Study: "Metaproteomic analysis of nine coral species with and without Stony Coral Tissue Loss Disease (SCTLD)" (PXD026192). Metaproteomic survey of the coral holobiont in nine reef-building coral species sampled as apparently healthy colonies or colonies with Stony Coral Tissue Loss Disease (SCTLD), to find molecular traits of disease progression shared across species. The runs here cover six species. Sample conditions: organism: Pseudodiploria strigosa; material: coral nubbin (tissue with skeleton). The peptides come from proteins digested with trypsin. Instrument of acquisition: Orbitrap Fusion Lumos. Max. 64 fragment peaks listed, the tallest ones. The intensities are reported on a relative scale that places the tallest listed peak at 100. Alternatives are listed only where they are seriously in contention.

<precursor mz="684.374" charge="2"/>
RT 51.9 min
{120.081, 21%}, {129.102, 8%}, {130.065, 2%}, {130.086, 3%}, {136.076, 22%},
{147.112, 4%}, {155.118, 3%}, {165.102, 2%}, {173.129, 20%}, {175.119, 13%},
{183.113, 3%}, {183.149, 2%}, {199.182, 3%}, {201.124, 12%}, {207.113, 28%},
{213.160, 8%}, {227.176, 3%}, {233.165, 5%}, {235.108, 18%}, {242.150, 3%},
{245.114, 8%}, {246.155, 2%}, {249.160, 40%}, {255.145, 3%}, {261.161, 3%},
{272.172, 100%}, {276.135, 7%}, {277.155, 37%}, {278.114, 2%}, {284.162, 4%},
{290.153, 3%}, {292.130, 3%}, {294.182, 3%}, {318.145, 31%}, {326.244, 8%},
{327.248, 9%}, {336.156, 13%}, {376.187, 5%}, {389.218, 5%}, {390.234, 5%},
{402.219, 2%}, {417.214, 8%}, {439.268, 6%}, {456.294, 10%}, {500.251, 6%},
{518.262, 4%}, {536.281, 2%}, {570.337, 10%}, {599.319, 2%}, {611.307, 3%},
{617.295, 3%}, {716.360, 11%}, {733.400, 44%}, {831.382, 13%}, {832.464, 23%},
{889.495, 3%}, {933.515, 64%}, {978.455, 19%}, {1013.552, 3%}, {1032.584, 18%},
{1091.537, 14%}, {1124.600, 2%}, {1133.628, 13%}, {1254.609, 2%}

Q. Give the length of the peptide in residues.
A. It has 12 residues.

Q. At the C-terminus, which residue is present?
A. It is arginine (R).

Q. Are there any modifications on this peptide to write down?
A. No modification to report.

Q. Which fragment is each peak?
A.
y1 +R 175.12
y2 +A 246.16
y4 +PI 456.29
y5 +N 570.34
y6 +Y 733.40
y7 +V 832.46
y8 +T 933.52
y9 +V 1032.58
y10 +T 1133.63
b2 +SF 235.11
b3 +T 336.16
y4-NH3 439.27
b3-H2O 318.15
b4-H2O 417.21
b5-H2O 518.26
a2 207.11
internal TV-CO 173.13
internal TV-H2O 183.11
internal TV 201.12
internal YN 278.11
imm. F 120.08
imm. Y 136.08

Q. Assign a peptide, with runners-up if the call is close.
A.
1. SFTVTVYNPIAR | confident, 99%
Apparently also in the isolation window: IYIFDVETDPR (2+), giving y2 272.17, b2 277.16, y6 716.36, y7 831.38, y8 978.46, y9 1091.54, y10 1254.61